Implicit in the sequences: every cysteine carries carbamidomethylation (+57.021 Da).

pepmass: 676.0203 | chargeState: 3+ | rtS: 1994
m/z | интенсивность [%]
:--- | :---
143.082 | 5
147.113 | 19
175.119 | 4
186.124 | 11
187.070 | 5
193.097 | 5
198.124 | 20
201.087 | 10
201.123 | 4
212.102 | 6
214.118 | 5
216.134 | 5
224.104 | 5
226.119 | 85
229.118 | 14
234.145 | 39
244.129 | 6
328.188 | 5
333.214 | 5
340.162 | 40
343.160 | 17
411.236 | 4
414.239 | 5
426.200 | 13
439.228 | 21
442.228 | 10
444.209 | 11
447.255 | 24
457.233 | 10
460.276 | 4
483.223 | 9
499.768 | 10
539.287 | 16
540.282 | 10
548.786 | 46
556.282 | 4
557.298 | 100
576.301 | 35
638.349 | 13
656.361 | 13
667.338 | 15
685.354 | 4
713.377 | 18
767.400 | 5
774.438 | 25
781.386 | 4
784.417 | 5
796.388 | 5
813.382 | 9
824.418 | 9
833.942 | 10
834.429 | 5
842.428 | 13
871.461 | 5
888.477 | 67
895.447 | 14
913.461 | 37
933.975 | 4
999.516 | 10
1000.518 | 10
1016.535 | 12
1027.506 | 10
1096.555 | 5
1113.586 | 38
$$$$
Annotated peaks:
ion	m/z
y1 +K	147.113
y2 +S	234.145
y3 +V	333.214
y4 +N	447.255
y5 +E	576.301
y7 +VV	774.438
y8 +N	888.477
y9 +Q	1016.535
y10 +P	1113.586
b2 +EA	201.087
b4 +KD	444.209
b5 +L	557.298
b6 +V	656.361
b8 +EG	842.428
b9 +A	913.461
b9(2+)	457.233
y2-H2O	216.134
y8-NH3	871.461
y9-NH3	999.516
y9-H2O(2+)	499.768
y10-NH3	1096.555
y10-NH3(2+)	548.786
b4-H2O	426.200
b5-H2O	539.287
b6-H2O	638.349
b7-H2O	767.400
b8-H2O	824.418
b9-H2O	895.447
b13-H2O(2+)	667.338
b15-H2O(2+)	781.386
int. NV-CO	186.124
int. EG	187.070
int. PQ-CO	198.124
int. DL-CO	201.123
int. NV	214.118
int. PQ	226.119
int. DL	229.118
int. KD	244.129
int. DLV	328.188
int. PQN	340.162
int. VEN	343.160
int. PQNV	439.228
int. NVVE	442.228
y9-NH3 isotope	1000.518
Candidate: EAKDLVEGAPQNVVENVSK (very high)
Elemental formula: C86H144N24O32
Precursor error: +0.6 ppm
Intensity explained: 87%
Cleavages seen: 14 of 18
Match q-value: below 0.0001
Source protein: Large ribosomal subunit protein bL12 (rplL, B8GZW2)
Residues: 89-107
Residues whose order the peaks leave open: E1-A2, K3-D4, E7-G8

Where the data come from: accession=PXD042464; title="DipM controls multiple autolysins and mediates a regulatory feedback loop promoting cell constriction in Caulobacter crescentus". Species sampled: Caulobacter vibrioides. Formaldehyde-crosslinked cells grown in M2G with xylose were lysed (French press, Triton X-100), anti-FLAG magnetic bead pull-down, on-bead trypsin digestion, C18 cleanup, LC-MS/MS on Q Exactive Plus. Sample conditions: strain: NA1000 derivative; material: cells; extract: anti-FLAG co-immunoprecipitation after formaldehyde crosslinking. Proteins were digested with trypsin. Note that the data were acquired on Q Exactive Plus with HCD fragmentation.